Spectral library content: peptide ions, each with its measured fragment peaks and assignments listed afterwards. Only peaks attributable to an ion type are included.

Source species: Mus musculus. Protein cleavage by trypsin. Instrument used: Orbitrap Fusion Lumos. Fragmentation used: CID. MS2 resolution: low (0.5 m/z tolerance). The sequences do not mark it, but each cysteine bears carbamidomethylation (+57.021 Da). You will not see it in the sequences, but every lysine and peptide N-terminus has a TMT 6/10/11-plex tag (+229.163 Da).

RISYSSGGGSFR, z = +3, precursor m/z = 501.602
175.1	21 [y(1)]
409.4	12 [y(3)]
459.1	14 [y(9)²⁺]
462.4	27 [b(6)²⁺]
466.3	39 [y(4)]
481.8	22 [b(7)-H2O²⁺]
495.7	71 [p-H2O³⁺]
523.2	29 [y(5)]
547.9	40 [b(9)²⁺]
580.2	62 [y(6)]
581.3	15 [y(6) iso1]
591.4	100 [b(10)²⁺]
655.9	14 [b(11)-H2O²⁺]
664.9	62 [b(11)²⁺]
667.3	50 [y(7)]
668.2	13 [y(7) iso1]
732.4	12 [b(4)-NH3]
754.3	21 [y(8)]
Probability correct: 99%

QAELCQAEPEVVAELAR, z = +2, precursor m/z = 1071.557
558.4	30 [b(3)]
658.4	11 [y(6)]
671.3	24 [b(4)]
757.5	16 [y(7)]
831.4	15 [b(5)]
959.5	32 [b(6)]
983.6	100 [y(9)]
984.6	27 [y(9) iso1]
1030.5	36 [b(7)]
1031.6	13 [b(7) iso1]
1112.6	27 [y(10)]
1159.5	94 [b(8)]
1160.5	26 [b(8) iso1]
1183.6	28 [y(11)]
1294.6	12 [y(12)-NH3]
1311.6	21 [y(12)]
1385.6	16 [b(10)]
1471.6	34 [y(13)]
1472.5	15 [y(13) iso1]
1484.6	13 [b(11)]
1584.7	38 [y(14)]
1585.8	11 [y(14) iso1]
1713.7	14 [y(15)]
1784.8	24 [y(16)]
Probability correct: 99%

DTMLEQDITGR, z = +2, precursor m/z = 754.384
446.2	46 [y(4) or b(2)]
577.3	21 [b(3)]
689.3	24 [y(6)]
690.3	68 [b(4)]
745.2	48 [p-H2O²⁺]
818.3	19 [y(7)]
819.4	30 [b(5)]
931.5	20 [y(8)]
1062.4	100 [y(9)]
1163.6	23 [y(10)]
Probability correct: 99%

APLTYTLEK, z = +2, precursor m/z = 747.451
273.2	10 [a(1)]
301.2	22 [b(1)]
376.2	21 [y(1)]
505.3	15 [y(2)]
597.3	8 [y(8)²⁺]
618.4	15 [y(3)]
719.6	33 [y(4)]
720.7	15 [y(4) iso1]
738.5	20 [p-H2O²⁺]
876.5	10 [b(6)]
882.5	14 [y(5)]
983.6	13 [y(6)]
1118.6	14 [b(8)]
1193.6	100 [y(8)]
1194.6	23 [y(8) iso1]
Probability correct: 99%